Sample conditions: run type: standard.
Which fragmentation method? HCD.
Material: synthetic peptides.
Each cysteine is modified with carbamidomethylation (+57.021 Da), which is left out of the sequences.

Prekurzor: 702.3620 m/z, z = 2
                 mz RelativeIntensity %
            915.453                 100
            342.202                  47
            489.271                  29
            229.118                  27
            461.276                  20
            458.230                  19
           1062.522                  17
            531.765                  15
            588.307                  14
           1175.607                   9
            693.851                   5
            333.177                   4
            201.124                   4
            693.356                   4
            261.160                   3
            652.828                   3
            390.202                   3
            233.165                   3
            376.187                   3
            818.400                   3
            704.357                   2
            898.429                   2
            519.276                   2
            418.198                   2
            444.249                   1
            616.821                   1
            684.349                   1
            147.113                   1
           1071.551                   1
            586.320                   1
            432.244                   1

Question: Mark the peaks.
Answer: y1+ +K at 147.113 | y3+ +GE at 333.177 | y4+ +V at 432.244 | y5+ +S at 519.276 | y7+ +GQ at 704.357 | y8+ +N at 818.400 | y9+ +P at 915.453 | y9++ at 458.230 | y10+ +F at 1062.522 | y10++ at 531.765 | y11+ +L at 1175.607 | y11++ at 588.307 | y12++ +E at 652.828 | b2+ +VE at 229.118 | b3+ +L at 342.202 | b4+ +F at 489.271 | b5+ +P at 586.320 | b10+ at 1071.551 | y9-NH3+ at 898.429 | a2+ at 201.124 | a4+ at 461.276 | precursor-H2O++ at 693.356 | precursor-NH3++ at 693.851 | int. LF-CO at 233.165 | int. LF at 261.160 | int. ELF at 390.202

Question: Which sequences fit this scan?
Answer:
1. VELFPNGQSVGEK (prob. 99%)

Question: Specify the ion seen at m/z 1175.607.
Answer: m/z: 1175.607 | Ion: y11+ | Description: the last 11 residues (LFPNGQSVGEK), charge 1+

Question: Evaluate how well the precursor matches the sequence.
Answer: Theoretical m/z = 702.3619, thus error = +0.1 ppm.

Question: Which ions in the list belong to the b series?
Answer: b2, b3, b4, b5 and b10.

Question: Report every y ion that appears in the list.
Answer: y1, y3, y4, y5, y7, y8, y9, y10, y11 and y12.